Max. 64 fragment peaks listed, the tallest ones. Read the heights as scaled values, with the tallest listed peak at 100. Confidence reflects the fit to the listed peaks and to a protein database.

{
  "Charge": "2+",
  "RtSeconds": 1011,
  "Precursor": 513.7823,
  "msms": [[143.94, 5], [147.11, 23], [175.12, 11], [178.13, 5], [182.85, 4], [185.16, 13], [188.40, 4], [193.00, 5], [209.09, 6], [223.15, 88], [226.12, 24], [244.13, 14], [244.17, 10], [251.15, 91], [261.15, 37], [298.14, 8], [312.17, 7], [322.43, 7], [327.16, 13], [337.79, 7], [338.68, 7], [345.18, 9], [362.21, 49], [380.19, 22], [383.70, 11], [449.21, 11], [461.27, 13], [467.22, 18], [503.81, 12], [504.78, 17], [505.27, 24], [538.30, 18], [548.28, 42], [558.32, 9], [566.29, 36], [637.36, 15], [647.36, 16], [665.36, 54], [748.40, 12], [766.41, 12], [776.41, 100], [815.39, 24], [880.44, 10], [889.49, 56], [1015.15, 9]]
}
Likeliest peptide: EIHSVVTNK, fair; or EIHVSVTNK, speculative
These differ by one swap of neighbours.
Explained peaks, taking the likeliest candidate:
147.11 y1
223.15 internal IH-CO
244.13 y2-NH3
251.15 internal IH
261.15 y2
345.18 y3-NH3
362.21 y3
380.19 b3
383.70 b7²⁺
449.21 b4-H2O
461.27 y4
467.22 b4
504.78 p-H2O²⁺
505.27 p-NH3²⁺
538.30 a5
548.28 b5-H2O
566.29 b5
637.36 a6
647.36 y6
665.36 b6
748.40 b7-H2O
766.41 b7
880.44 b8

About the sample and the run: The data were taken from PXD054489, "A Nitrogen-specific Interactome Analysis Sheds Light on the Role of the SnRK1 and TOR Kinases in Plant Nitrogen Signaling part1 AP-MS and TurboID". The sample is from Arabidopsis thaliana. The study maps nitrogen-dependent interactomes of the SnRK1 and TOR kinase complexes in Arabidopsis PSB-D cell suspension cultures. Bait fusions were analysed by GSrhino affinity purification or TurboID proximity labeling, in triplicate, under 48 h nitrogen starvation or after 1 mM KNO3 repletion (15 min or 1 h), with wild-type or GFP-TurboID negative controls. Experimental condition: strain: PSB-D cell culture; material: cell suspension culture cells. The proteins had been digested by trypsin. MS/MS acquired on Q Exactive.